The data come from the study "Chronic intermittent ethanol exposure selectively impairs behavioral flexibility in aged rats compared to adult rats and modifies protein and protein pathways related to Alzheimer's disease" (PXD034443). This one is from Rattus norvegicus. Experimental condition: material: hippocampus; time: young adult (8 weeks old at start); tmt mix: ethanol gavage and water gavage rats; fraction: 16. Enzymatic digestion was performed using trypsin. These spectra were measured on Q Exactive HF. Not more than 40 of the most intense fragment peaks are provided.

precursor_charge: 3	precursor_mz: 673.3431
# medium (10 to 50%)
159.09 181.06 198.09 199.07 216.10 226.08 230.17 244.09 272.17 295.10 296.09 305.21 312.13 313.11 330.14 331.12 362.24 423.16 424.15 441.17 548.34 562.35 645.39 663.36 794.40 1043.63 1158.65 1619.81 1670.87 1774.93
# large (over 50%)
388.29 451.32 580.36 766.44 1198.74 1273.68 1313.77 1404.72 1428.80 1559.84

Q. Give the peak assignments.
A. 451.32 y(1); 580.36 y(2); 766.44 y(3); 1428.80 y(6); 1559.84 y(7); 1198.74 y(4); 1313.77 y(5); 313.11 b(3)-H2O; 305.21 intact tag; 226.08 b(2)-H2O; 216.10 a(2); 159.09 immonium W; 663.36 internal DDK[TMTpro]; 794.40 internal MDDK[TMTpro]; 562.35 y(2)-H2O; 441.17 b(4)-H2O; 312.13 internal NSQ-H2O; 1774.93 y(9); 330.14 internal NSQ; 244.09 b(2); 1670.87 y(8)-NH3; 548.34 internal DK[TMTpro]; 331.12 b(3)

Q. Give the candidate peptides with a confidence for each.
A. ENSQMDDK[TMTpro]WEK[TMTpro]
Confidence in the match: 0.99

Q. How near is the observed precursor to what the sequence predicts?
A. By calculation the m/z is 673.3430, which means an error of +0.1 ppm.

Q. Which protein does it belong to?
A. Vacuolar protein sorting-associated protein 35 (Vps35, A0A8I6AI89), residues 545 to 555.

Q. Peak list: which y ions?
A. y1, y2, y3, y4, y5, y6, y7 and y9.